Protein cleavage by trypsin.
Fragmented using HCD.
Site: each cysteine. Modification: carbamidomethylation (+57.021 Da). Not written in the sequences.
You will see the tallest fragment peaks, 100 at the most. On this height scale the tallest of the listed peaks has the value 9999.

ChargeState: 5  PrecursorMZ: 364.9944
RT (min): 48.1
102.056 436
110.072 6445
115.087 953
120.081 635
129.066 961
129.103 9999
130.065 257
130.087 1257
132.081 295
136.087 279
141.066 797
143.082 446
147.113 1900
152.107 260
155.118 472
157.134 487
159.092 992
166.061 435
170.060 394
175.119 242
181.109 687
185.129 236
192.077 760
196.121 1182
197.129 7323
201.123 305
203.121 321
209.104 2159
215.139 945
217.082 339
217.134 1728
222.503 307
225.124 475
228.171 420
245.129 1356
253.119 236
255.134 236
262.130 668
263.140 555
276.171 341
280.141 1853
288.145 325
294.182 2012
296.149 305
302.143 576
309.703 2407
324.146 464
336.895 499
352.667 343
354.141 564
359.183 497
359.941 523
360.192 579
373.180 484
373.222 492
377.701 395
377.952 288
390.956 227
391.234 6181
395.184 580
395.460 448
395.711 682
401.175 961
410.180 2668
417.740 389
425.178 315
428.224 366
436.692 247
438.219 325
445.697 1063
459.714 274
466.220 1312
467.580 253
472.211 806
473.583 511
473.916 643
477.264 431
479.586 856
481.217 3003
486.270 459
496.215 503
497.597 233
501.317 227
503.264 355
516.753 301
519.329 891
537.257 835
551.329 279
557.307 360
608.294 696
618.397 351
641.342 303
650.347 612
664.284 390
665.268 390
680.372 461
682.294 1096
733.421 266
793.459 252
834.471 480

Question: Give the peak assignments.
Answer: a1+ (102.056) | Imm-H (110.072) | Imm-F (120.081) | y1-H2O+ (129.103) | y1-NH3+ (130.087) | y1+ (147.113) | Imm-W (159.092) | y3++ (196.121) | a2+ (215.139) | b2-H2O+ (225.124) | y2-H2O+ (276.171) | internal-AAH (280.141) | y2+ (294.182) | y5++ (309.703) | internal-HTD (354.141) | y3-H2O+ (373.222) | y3+ (391.234) | internal-AHW (395.184) | y7++ (417.740) | internal-AHTD (425.178) | internal-AAHW (466.220) | y8-H2O++ (477.264) | y12+++ (479.586) | y8++ (486.270) | y4-H2O+ (501.317) | y13+++ (503.264) | y4+ (519.329) | y10++ (557.307) | y5+ (618.397) | y11-H2O++ (641.342) | y11++ (650.347) | y6+ (733.421) | y7+ (834.471)

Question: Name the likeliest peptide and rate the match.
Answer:
  ELAAHWAAHTDVKPFK [99%]

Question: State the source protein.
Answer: Flt3-interacting zinc finger protein 1 (FIZ1, Q96SL8), residues 214 to 229.

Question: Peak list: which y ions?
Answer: y1, y2, y3, y4, y5, y6, y7, y8, y10, y11, y12 and y13.